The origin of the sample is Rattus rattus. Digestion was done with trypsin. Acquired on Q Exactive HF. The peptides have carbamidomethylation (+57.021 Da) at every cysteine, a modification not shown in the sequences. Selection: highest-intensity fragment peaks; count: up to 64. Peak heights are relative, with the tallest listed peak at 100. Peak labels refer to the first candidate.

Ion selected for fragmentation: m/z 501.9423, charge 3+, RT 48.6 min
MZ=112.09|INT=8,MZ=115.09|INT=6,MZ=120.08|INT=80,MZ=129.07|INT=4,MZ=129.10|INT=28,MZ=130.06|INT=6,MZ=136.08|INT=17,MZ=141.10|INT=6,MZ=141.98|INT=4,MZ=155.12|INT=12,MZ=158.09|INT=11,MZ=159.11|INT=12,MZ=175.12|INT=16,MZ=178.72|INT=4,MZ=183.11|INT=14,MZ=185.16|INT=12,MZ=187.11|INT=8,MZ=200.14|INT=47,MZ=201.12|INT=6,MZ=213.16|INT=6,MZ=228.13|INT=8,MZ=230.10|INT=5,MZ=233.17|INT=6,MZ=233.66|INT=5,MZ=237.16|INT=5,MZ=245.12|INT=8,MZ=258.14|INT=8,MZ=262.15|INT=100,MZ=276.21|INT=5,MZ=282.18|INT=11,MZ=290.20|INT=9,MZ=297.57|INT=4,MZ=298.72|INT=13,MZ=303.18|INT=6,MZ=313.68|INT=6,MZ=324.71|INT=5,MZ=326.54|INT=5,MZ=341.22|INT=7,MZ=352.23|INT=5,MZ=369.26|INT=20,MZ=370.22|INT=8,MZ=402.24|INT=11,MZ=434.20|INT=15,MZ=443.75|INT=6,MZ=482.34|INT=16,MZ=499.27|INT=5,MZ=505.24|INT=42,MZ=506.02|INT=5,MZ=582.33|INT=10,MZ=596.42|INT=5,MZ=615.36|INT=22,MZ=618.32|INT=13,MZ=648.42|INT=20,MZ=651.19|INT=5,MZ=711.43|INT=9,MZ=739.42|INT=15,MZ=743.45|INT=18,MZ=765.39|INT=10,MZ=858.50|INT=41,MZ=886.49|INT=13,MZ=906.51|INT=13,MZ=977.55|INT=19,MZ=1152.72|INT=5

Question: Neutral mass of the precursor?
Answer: The expression (m/z − 1.00728) × 3 evaluates to 1502.805 Da.

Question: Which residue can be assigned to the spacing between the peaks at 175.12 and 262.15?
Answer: Observed difference: 87.03. Matching residue: serine (S). Residue mass: 87.03.

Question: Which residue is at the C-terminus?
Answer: Arginine, symbol R.

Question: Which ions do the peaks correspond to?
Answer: {"immonium R-NH3": 112.09, "immonium F": 120.08, "internal AG": 129.07, "y1-NH3": 158.09, "y1": 175.12, "a2": 185.16, "b2": 213.16, "b4-NH3++": 233.17, "y2-NH3": 245.12, "y2": 262.15, "b5++": 290.20, "b3-NH3": 352.23, "b3": 369.26, "b6++": 370.22, "y4": 434.20, "b7++": 443.75, "b4": 482.34, "y5": 505.24, "y6": 618.32, "a6": 711.43, "b6": 739.42, "y7": 765.39, "a7": 858.50, "b7": 886.49}

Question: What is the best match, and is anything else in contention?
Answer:
1. LVRIPCFLAGDSR - 0.99

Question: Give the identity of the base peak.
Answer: m/z 262.15 is identified as y2, representing the last 2 residues (SR), charge 1+.

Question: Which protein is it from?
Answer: Eosinophil peroxidase (Epx, D3ZSY4, Rattus norvegicus), residues 366 to 378.

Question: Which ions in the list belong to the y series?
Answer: y1, y2, y4, y5, y6 and y7.

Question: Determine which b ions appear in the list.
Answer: b2, b3, b4, b5, b6 and b7.